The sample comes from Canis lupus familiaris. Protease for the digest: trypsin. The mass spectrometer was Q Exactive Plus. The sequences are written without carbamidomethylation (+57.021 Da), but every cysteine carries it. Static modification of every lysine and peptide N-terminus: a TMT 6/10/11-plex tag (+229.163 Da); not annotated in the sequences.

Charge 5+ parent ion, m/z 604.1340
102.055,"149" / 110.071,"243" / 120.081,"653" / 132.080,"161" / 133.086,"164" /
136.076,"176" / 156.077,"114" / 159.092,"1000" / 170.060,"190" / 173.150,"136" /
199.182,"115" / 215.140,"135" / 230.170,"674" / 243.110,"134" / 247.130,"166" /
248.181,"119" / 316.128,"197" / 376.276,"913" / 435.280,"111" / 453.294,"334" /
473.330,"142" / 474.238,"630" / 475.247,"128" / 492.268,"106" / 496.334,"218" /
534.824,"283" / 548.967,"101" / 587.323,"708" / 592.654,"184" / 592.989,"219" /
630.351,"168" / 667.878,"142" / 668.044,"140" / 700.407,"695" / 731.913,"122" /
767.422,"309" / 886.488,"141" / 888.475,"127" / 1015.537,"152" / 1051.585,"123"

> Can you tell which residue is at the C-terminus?
Lysine, symbol K.

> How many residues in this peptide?
Number of residues: 19.

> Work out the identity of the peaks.
376.276 is y1; 453.294 is y4^2; 534.824 is y5^2; 667.878 is y7^2; 731.913 is y8^2; 767.422 is y9^2; 888.475 is y11^2; 592.654 is y11^3; 630.351 is y12^3; 668.044 is y13^3; 474.238 is b2; 587.323 is b3; 700.407 is b4; 886.488 is b5; 1015.537 is b6; 243.110 is int NQ; 316.128 is int WE; 102.055 is E immonium; 110.071 is H immonium; 136.076 is Y immonium; 159.092 is W immonium; 230.170 is tag ion; 592.989 is y11^3 isotope

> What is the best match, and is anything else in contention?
{"EDLIWELLNQAQEHYGKDK": "near certain"}

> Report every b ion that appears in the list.
b2, b3, b4, b5 and b6.

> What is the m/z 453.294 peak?
m/z 453.294 corresponds to y4^2, i.e. the last 4 residues (GKDK), charge 2+.

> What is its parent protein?
Serotransferrin (INHCA, A0A8C0TKF4), residues 333 to 351 (shared; other genes: 1).

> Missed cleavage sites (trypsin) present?
The count is 1, after K17.